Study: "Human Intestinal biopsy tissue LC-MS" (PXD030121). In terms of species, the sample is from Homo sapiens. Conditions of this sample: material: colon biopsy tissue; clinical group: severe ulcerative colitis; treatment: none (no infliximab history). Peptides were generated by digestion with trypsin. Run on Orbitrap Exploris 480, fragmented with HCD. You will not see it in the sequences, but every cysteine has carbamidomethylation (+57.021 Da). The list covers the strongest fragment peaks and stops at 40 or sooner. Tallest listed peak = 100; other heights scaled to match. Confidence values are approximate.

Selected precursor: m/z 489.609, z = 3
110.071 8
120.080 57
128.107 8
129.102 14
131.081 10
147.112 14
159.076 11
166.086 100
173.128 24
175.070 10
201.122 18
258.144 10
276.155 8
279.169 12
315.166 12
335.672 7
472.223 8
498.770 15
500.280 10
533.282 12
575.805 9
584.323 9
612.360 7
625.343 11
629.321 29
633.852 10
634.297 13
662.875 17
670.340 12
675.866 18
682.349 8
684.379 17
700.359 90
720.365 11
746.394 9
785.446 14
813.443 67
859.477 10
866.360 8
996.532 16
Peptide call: VTVK(carb)HLEEIVEK (probable, 90%)
Formula: C65H111N17O21; Theoretical neutral mass: 1465.8140 Da; Explained intensity: 29%; Bonds covered: 8 of 11; Protein's organism: Homo sapiens
Explained peaks:
110.071: imm. H
129.102: y1-H2O
147.112: y1
173.128: a2
201.122: b2
258.144: y2-H2O
276.155: y2
498.770: y8^2
575.805: y9-NH3^2
584.323: y9^2
625.343: y10-NH3^2
633.852: y10^2
675.866: y11-NH3^2
684.379: y11^2
746.394: y6
859.477: y7
996.532: y8